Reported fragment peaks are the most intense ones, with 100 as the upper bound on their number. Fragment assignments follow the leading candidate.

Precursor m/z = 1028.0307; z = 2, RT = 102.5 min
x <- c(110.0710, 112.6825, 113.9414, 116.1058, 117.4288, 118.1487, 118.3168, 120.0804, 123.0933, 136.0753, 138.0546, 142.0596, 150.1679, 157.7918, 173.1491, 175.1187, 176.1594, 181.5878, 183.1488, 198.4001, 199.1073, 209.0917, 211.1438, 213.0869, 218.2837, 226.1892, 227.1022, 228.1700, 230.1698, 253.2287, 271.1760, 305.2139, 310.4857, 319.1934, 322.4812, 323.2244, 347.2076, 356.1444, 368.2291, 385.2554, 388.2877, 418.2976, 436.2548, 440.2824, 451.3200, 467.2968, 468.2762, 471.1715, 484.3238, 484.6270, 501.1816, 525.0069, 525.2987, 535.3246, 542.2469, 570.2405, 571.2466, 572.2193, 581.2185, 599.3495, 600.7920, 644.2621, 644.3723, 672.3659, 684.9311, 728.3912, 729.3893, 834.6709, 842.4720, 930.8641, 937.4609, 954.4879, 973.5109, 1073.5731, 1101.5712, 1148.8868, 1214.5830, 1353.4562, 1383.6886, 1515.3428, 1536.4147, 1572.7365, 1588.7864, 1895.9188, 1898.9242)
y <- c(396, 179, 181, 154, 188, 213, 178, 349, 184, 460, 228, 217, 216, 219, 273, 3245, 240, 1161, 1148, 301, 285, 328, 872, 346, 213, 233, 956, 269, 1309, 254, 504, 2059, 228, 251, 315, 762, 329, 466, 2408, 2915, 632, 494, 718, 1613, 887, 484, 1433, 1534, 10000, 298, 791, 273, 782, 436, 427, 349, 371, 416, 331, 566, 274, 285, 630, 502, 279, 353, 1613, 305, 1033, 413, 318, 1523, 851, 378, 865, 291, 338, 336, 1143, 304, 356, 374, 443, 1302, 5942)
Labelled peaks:
m/z 175.1187: y(1)+
m/z 385.2554: y(3)+
m/z 484.3238: y(4)+
m/z 599.3495: y(5)+
m/z 728.3912: y(6)+
m/z 954.4879: y(8)+
m/z 1383.6886: y(12)+
m/z 468.2762: b(1)+
m/z 525.2987: b(2)+
m/z 672.3659: b(3)+
m/z 729.3893: b(4)+
m/z 842.4720: b(5)+
m/z 973.5109: b(6)+
m/z 1101.5712: b(7)+
m/z 271.1760: y(2)-NH3+
m/z 368.2291: y(3)-NH3+
m/z 467.2968: y(4)-NH3+
m/z 937.4609: y(8)-NH3+
m/z 440.2824: a(1)+
m/z 644.3723: a(3)+
m/z 1073.5731: a(7)+
m/z 183.1488: internal PI-CO
m/z 199.1073: internal PE-CO
m/z 209.0917: internal PE-H2O
m/z 211.1438: internal PI
m/z 227.1022: internal PE
m/z 356.1444: internal PEE
m/z 471.1715: internal PEED
m/z 570.2405: internal PEEDV
m/z 120.0804: immonium F
m/z 136.0753: immonium Y
m/z 305.2139: tag ion
Top candidate: [TMTpro]-YGFGLMQPEEDVPIR
Est. probability: 99%
Mods: a TMTpro tag on the N-terminus
Molecular formula: C87[13C]7H144N20[15N]2O27S
Calculated mass: 2054.0468 Da
Backbone bonds with an ion: 12 of 14
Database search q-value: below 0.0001
Source protein: Prostacyclin synthase (Ptgis, O35074)
Residues: 482-496
Neutral mass: 2054.047 Da
Order not fixed by the main ion series: P8-E9, P13-I14

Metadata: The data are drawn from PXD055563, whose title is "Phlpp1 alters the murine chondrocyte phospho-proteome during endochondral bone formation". Source organism: Mus musculus. Experimental condition: material: chondrocytes; extract: total protein (unenriched); fraction: 05. The proteins had been digested by trypsin. Analysis was carried out on Orbitrap Fusion Lumos.